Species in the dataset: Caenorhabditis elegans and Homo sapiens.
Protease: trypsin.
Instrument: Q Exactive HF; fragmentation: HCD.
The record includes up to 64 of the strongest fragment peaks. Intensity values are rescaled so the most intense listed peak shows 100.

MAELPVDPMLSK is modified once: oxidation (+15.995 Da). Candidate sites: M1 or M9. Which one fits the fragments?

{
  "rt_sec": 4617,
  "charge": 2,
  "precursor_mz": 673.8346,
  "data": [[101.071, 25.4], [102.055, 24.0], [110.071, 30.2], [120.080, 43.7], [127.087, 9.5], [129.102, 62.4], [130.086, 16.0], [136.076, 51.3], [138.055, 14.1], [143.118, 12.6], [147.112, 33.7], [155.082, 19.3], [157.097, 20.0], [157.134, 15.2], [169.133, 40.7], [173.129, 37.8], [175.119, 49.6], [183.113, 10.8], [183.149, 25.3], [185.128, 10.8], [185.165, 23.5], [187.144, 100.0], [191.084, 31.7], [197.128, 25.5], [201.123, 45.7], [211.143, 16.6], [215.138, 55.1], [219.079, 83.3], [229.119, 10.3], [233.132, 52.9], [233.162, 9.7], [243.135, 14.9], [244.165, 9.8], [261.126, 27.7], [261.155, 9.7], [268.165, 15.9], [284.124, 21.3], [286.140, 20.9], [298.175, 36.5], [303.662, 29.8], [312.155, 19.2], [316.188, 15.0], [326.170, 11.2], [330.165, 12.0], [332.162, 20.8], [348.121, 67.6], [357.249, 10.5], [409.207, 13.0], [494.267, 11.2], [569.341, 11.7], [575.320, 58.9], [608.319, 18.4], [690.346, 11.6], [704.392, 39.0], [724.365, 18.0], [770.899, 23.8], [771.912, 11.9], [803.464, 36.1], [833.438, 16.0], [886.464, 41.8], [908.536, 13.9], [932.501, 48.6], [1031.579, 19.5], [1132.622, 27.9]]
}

Assigned site M1: M[Oxidation]AELPVDPMLSK. The observation of b2 at 219.079, b3 at 348.121 and y5 at 575.320 is consistent with M1 and inconsistent with M9.

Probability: 99%
Matched peaks:
Imm-E: 102.055
y1-H2O: 129.102
y1-NH3: 130.086
y1: 147.112
b2-CH4SO: 155.082
a2: 191.084
b2: 219.079
b3-CH4SO: 284.124
b3: 348.121
y5: 575.320
y6: 690.346
y8: 886.464
Further peaks fit a co-eluting peptide: TLTVEVSVETIR (2+), giving y1 175.119, b2 215.138, b3 316.188, y6 704.392, y7 803.464, y8 932.501, y10 1132.622